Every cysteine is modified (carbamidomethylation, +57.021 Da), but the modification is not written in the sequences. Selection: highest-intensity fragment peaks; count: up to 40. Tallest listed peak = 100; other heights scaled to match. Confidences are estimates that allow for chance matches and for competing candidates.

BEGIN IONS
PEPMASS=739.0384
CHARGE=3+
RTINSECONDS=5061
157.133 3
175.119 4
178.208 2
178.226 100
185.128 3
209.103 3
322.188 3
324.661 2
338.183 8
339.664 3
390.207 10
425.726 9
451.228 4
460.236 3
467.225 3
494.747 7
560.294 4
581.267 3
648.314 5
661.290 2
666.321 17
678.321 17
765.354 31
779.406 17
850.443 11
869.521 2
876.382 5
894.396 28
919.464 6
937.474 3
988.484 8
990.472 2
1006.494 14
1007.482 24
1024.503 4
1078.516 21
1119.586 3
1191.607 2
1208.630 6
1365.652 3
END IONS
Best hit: AHLESQLASSLALESPNEYR
Confidence: 0.99
Chemical formula: C95H151N27O34
Mass error: +0.8 ppm
Share of listed intensity explained: 70%
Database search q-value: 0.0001
Peaks accounted for:
y6	765.354
y7	894.396
y8	1007.482
y9	1078.516
y5	678.321
b7	779.406
b6	666.321
b10-H2O	1006.494
b8	850.443
b7 2+	390.207
b8 2+	425.726
y2	338.183
b12	1208.630
b9-H2O	919.464
b6-H2O	648.314
y7-H2O	876.382
b10	1024.503
y1	175.119
b11-H2O 2+	560.294
b4	451.228
b2	209.103
b11-H2O	1119.586
internal-LA-CO	157.133
y5 2+	339.664
y3	467.225
b9	937.474
b9-H2O 2+	460.236
y4	581.267
internal-LA	185.128
b3	322.188
y12	1365.652
y10	1191.607
b6-H2O 2+	324.661
y5-NH3	661.290

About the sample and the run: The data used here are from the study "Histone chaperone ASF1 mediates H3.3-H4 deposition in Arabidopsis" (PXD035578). Taxon: Arabidopsis thaliana. Sample conditions: strain: Col-0; method: IP-MS, 140 min gradient, Orbitrap. Enzymatic digestion was performed using trypsin. The fragmentation method was HCD.